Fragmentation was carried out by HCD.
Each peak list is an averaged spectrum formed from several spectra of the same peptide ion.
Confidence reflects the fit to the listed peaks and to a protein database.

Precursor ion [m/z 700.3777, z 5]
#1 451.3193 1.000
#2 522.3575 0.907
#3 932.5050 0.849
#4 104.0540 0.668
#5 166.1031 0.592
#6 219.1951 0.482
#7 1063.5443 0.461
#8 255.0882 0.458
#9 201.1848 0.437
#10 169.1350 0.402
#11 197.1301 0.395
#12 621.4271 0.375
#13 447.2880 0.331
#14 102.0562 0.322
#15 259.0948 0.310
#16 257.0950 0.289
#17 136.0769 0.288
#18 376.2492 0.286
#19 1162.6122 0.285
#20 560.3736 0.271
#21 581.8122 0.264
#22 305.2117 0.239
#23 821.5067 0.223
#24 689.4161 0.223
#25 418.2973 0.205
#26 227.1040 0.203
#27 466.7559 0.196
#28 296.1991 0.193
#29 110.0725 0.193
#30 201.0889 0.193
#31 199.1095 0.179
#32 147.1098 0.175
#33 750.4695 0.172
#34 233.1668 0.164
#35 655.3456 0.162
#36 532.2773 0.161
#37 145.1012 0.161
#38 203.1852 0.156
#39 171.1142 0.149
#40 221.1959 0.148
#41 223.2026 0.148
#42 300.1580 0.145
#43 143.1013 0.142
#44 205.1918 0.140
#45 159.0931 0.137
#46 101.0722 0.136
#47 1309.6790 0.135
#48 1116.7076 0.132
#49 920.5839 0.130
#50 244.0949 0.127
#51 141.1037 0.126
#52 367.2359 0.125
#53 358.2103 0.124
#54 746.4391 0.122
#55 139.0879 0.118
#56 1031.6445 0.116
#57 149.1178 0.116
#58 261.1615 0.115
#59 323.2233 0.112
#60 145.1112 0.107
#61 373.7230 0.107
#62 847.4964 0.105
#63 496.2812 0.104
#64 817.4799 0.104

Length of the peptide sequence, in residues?
32 residues in total.

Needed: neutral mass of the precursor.
Evaluating 5 × (m/z − 1.00728) gives 3496.852 Da.

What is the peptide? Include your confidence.
[iTRAQ8plex]-AALEGADMVFIAAGMGGGTGTGAAPVVAEVAK[iTRAQ8plex] (0.99)

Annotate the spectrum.
imm. E at 102.06, imm. M at 104.05, internal-PV-CO at 169.14, internal-VA at 171.11, internal-PV at 197.13, internal-AE at 201.09, internal-FI-CO at 233.17, internal-GAD at 244.09, internal-FI at 261.16, internal-PVV at 296.20, internal-LEG at 300.16, cleaved tag at 305.21, internal-APVV at 367.24, b1+ at 376.25, b2+ at 447.29, y1+ at 451.32, internal-PVVAE at 496.28, y2+ at 522.36, b3+ at 560.37, y3+ at 621.43, b4+ at 689.42, b5+ at 746.44, y4+ at 750.47, b6+ at 817.48, y5+ at 821.51, y6+ at 920.58, b7+ at 932.51, b8+ at 1063.54, y8+ at 1116.71, b9+ at 1162.61, b10+ at 1309.68